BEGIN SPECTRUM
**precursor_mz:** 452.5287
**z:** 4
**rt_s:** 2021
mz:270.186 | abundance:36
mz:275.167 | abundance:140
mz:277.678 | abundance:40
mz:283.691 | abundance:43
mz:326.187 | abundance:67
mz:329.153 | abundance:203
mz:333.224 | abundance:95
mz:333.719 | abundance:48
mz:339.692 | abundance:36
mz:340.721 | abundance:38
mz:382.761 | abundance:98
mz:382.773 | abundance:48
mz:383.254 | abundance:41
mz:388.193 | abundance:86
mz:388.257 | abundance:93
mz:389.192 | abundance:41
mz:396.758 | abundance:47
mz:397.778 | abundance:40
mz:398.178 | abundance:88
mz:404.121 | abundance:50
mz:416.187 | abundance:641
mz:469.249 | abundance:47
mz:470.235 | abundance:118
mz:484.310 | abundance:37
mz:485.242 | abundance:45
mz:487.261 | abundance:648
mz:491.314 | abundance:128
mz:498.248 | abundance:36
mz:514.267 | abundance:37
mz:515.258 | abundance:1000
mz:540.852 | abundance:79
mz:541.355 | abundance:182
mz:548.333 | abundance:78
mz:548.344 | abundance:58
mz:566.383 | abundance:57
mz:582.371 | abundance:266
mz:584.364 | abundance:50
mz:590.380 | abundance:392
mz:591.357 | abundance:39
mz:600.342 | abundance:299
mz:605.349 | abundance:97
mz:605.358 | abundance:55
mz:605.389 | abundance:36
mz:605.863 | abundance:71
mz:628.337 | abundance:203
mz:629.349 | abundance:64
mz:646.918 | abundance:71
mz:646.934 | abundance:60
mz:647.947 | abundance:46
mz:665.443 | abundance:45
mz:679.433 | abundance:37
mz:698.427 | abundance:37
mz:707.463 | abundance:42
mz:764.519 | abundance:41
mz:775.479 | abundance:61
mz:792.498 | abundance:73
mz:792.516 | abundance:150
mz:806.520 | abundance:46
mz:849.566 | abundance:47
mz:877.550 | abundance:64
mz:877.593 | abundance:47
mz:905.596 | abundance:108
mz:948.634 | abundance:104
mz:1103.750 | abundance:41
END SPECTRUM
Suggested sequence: RGDSVIVVLRNPLIAGK (0.99)
Mods: none
Chemical formula: C80H143N25O22
Intensity explained: 59%
Cleavages seen: 10 of 16
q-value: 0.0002
From protein: Small nuclear ribonucleoprotein Sm D2 (Snrpd2, P62317)
Protein positions: 102-118
Organism: Mus musculus
Peaks accounted for:
y3	275.167
b3	329.153
a4	388.193
y4	388.257
b4-H2O	398.178
b4	416.187
y5-NH3	484.310
a5	487.261
y9++	491.314
b5	515.258
y10++	540.852
b10++	548.333
y11++	590.380
a6	600.342
b11++	605.358
b11++ iso1	605.863
b6	628.337
y12++	646.918

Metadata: Organism: Mus musculus. Recorded for this sample: material: cerebellum; extract: endogenous peptide extract. Proteolytic digestion was not part of the sample preparation. The data come from timsTOF HT.